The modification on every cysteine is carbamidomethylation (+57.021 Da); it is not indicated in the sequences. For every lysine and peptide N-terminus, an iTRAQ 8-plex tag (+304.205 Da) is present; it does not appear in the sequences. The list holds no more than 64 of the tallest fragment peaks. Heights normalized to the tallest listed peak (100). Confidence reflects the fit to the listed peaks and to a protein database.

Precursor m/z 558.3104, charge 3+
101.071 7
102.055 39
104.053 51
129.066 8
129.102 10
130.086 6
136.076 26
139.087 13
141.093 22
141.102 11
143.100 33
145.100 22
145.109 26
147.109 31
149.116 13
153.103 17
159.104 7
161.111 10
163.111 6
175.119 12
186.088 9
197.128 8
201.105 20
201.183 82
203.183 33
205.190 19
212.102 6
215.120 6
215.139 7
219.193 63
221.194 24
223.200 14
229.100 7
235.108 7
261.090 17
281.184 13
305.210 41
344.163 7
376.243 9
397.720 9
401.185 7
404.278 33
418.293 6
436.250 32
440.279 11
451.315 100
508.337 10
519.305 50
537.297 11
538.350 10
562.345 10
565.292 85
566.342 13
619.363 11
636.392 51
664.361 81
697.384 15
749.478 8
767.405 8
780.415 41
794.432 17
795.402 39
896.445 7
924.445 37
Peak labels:
y1 451.315
y2 566.342
y3 697.384
y4 794.432
y4(2+) 397.720
b1 404.278
b2 519.305
b4 780.415
immonium M 104.053
whole tag 305.210
First choice: VDFNVPMDK
Confidence: near certain, 99%
Error: -1.3 ppm | Explained intensity: 25% | Backbone bonds with an ion: 7 of 8 | Measured neutral mass: 1671.909 Da

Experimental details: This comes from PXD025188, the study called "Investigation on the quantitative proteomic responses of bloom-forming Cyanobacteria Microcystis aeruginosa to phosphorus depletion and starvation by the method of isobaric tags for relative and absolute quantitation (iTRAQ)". The biological material was derived from Microcystis aeruginosa. Conditions of this sample: strain: FACHB-905; material: cells; medium: BG-11 with varied phosphorus; time: 7 days; mixed conditions: phosphorus 5.4 mg/L (2 replicates), 0.054 mg/L (3 replicates), 0 mg/L (3 replicates); fraction: SCX fraction 6. Proteins were digested with trypsin. Acquisition: HCD on Q Exactive HF.